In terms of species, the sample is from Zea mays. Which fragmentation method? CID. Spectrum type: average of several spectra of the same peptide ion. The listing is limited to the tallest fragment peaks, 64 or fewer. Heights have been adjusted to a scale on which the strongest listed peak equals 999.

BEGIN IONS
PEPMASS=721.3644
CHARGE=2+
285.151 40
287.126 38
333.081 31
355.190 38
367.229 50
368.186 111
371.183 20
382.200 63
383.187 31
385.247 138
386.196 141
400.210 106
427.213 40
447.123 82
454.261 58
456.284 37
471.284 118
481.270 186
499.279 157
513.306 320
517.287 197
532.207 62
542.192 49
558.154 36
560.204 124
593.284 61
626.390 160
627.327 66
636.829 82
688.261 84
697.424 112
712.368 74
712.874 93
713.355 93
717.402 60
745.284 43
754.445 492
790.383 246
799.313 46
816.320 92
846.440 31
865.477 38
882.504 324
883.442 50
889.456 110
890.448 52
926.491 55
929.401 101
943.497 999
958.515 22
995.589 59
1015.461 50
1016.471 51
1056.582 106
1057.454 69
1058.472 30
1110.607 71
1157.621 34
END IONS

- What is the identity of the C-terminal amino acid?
  Arginine, symbol R.

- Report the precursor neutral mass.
  Take the m/z, subtract 1.00728, multiply what remains by 2, and you get 1440.714 Da.

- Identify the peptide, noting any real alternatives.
  #1 GGGC(cam)DLQGAIGAPIR	very high, 99%

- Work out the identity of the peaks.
  333.081 int. GC(cam)D, 385.247 y3, 447.123 b5, 456.284 y4, 513.306 y5, 532.207 a6, 542.192 b6-H2O, 560.204 b6, 626.390 y6, 688.261 b7, 697.424 y7, 745.284 b8, 754.445 y8, 816.320 b9, 865.477 y9-NH3, 882.504 y9, 929.401 b10, 995.589 y10, 1057.454 b12, 1058.472 b12 iso1, 1110.607 y11

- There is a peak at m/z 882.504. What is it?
  The peak at m/z 882.504 comes from y9, that is, the last 9 residues (QGAIGAPIR), charge 1+.

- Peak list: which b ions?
  b5, b6, b7, b8, b9, b10 and b12.

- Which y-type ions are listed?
  y3, y4, y5, y6, y7, y8, y9, y10 and y11.